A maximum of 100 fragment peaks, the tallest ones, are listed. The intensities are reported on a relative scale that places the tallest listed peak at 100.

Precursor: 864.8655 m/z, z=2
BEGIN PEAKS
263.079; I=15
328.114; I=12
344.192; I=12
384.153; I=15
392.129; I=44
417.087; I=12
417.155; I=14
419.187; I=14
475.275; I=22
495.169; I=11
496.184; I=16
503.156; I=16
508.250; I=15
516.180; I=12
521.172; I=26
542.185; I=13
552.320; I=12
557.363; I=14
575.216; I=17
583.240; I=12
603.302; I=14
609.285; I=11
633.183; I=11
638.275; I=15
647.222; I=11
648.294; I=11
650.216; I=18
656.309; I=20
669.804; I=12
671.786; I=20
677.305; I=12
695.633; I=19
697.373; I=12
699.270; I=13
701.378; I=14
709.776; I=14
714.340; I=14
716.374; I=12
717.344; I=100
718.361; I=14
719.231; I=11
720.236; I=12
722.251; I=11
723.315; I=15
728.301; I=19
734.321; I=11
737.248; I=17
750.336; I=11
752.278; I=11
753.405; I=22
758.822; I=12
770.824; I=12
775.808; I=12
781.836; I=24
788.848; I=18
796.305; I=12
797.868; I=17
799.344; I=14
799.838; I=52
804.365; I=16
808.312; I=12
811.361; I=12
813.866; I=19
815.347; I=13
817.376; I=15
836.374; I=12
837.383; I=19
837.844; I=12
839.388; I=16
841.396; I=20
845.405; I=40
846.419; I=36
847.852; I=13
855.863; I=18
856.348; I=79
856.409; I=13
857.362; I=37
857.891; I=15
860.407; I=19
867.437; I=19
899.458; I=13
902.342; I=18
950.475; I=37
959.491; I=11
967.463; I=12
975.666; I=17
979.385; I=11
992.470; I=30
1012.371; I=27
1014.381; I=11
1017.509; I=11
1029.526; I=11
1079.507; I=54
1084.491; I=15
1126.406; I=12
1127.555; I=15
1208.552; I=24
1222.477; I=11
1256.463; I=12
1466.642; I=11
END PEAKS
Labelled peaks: 392.129: b_3, 503.156: b_4-H2O, 521.172: b_4, 603.302: y_5, 650.216: b_5, 717.344: y_6, 719.231: b_6-H2O, 737.248: b_6, 799.344: y_13^2, 845.405: y_7, 855.863: precursor-H2O^2, 856.348: precursor-NH3^2, 992.470: y_8, 1012.371: b_8, 1079.507: y_9, 1126.406: b_9, 1208.552: y_10, 1466.642: y_12
Proposed sequence: MMEEESFQNEEIGR (99%)
Precursor error: +1.9 ppm
Matched intensity: 30%
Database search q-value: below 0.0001
Source protein: Spermatogenesis-associated protein 20 (SPATA20, Q8TB22)
Protein positions: 115-128
Protein's organism: Homo sapiens
Observed mass: 1727.716 Da
Peptide ends: one end was not made by the enzyme

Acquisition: The sample material stems from Homo sapiens. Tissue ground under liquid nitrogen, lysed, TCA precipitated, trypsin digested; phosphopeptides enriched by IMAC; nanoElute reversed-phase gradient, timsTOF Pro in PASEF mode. Sample details: material: esophagogastric junction tissue. Digested with trypsin.